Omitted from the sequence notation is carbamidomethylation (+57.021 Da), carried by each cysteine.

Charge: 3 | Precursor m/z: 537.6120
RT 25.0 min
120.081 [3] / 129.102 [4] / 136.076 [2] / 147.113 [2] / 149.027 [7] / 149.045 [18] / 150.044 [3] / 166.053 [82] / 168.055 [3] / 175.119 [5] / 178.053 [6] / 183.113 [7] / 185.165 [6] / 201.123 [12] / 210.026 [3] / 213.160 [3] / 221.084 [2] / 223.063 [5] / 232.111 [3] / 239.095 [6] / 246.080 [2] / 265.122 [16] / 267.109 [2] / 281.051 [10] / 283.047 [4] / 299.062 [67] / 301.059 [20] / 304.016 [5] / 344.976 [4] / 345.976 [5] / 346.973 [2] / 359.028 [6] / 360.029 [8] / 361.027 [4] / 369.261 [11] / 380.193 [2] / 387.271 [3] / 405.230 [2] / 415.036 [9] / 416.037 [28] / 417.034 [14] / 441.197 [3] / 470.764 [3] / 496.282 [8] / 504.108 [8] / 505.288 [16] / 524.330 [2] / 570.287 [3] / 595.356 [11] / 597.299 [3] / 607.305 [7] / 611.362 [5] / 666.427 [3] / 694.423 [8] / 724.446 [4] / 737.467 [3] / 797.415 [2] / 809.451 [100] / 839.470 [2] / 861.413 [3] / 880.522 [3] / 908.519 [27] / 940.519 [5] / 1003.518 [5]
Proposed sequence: EVLEHPWITANSSK, speculative
Marked peaks:
147.113: y1
607.305: y6
1003.518: y9
129.102: y1-H2O
201.123: a2

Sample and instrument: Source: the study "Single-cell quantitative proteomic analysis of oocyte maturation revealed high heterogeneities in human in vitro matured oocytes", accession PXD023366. Material from Homo sapiens was analysed. The sample: material: oocyte (single cell); time: metaphase II; treatment: in vitro maturation. Peptides were produced with trypsin as the protease. Mass spectrometer Q Exactive HF, fragmentation HCD.